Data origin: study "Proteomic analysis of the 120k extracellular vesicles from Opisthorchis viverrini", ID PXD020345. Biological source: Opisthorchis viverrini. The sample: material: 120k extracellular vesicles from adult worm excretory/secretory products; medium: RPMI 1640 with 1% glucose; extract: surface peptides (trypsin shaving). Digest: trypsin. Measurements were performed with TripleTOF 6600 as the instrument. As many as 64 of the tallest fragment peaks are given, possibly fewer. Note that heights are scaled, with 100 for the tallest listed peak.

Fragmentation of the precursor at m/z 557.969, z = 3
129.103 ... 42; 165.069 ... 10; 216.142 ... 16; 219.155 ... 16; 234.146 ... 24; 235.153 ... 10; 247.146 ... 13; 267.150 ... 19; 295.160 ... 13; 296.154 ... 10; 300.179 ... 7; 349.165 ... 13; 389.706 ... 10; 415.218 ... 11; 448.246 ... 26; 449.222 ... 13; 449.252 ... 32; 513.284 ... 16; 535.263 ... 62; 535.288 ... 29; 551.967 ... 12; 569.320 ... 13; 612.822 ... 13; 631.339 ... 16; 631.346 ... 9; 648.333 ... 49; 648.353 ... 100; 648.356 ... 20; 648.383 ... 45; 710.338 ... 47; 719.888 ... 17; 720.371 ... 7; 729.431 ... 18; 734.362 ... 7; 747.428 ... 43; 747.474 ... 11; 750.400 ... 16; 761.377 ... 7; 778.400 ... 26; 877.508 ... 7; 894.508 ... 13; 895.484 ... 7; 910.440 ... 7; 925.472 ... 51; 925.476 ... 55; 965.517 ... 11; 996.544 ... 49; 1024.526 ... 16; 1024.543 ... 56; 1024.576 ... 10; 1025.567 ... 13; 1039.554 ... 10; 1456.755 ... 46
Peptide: SKSKAEFFVLSVDSK (prob. 0.99)
PTMs: none
Formula: C76H122N18O24
Calculated mass: 1670.8879 Da
From protein: Trematode PH-like domain-containing protein (T265_08367, A0A074Z9A9)
Protein positions: 109-123
Neutral mass: 1670.885 Da
Order not shown by the fragments: S1-K2, S3-E6, S14-K15
Peak annotations: y2 at 234.146; y3 at 349.165; y4 at 448.246; y5 at 535.263; y6 at 648.356; y7 at 747.428; y8 at 894.508; y13 at 1456.755; b6 at 631.339; b7 at 778.400; b7++ at 389.706; b8 at 925.476; b9 at 1024.543; b10++ at 569.320; b13++ at 719.888; y1-H2O at 129.103; y11-NH3++ at 612.822; y13-NH3++ at 720.371; b7-NH3 at 761.377; a9 at 996.544; p-H2O+++ at 551.967; LSVD internal at 415.218